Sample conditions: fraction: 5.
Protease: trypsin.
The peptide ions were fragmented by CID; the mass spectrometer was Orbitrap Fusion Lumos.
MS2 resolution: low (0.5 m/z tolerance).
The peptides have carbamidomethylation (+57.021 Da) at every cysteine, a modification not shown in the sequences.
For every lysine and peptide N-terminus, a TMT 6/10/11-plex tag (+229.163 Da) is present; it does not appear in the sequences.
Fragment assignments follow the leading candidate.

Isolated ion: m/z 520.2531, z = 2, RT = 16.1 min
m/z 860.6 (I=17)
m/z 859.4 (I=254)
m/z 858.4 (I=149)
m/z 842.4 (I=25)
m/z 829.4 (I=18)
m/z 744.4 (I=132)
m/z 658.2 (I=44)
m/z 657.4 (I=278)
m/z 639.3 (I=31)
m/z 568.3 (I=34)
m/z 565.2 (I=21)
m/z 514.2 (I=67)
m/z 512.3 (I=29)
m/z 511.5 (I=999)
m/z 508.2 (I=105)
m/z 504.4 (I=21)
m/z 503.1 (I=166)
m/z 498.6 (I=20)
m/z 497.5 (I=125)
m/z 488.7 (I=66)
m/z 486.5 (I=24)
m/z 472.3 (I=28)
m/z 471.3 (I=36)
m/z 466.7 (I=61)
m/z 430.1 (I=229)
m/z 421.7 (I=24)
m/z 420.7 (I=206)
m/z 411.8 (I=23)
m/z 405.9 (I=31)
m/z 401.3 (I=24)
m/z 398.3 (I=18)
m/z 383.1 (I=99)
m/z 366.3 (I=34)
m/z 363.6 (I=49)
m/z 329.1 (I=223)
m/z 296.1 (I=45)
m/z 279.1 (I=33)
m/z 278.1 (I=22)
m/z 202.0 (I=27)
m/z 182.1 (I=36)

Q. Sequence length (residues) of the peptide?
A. Its length is 8 residues.

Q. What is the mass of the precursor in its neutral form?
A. (m/z − 1.00728) × 2 = 1038.492 Da.

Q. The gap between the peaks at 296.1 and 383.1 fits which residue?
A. The separation is 87.0, consistent with serine (S) at residue mass 87.0.

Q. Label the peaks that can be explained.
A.
ion	m/z
y1	182.1
y2-H2O	278.1
y2-NH3	279.1
y2	296.1
y3	383.1
b2	401.3
b3	472.3
p-H2O^2+	511.5
y5	568.3
b5	657.4
b5 13C	658.2
b6	744.4
b7	858.4

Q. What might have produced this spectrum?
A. GNAGQSNY
P(correct): 99%

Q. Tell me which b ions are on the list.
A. b2, b3, b5, b6 and b7.